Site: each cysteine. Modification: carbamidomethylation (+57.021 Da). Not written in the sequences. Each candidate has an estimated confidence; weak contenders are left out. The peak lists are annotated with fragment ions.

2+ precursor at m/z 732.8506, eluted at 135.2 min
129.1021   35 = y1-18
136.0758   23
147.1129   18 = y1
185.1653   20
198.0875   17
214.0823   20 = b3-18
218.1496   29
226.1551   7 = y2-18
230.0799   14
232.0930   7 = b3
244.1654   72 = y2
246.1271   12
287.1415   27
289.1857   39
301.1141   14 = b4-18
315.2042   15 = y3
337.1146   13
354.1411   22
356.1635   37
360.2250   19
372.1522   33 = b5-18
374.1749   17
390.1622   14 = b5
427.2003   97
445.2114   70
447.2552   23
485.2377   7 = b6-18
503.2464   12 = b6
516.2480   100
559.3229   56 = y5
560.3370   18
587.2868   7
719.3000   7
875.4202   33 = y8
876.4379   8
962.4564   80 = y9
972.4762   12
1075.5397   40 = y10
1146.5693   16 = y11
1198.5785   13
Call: SSGSALSSNDPFAPK
Estimated probability: 0.99
Modified residues: none
Elemental formula: C62H97N17O24
Precursor error: -1.8 ppm
Backbone bonds with an ion: 9 of 14
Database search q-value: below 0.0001
Protein: Epidermal growth factor receptor substrate 15-like 1 (TRIADDRAFT_58856, B3S3V2)
Measured neutral mass: 1463.687 Da

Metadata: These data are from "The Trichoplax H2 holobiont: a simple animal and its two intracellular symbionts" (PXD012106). Sample source (organism): Trichoplax sp. H2. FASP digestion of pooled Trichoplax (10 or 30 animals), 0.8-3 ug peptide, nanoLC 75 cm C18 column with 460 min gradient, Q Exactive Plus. Protease: trypsin. Spectra were acquired by HCD fragmentation.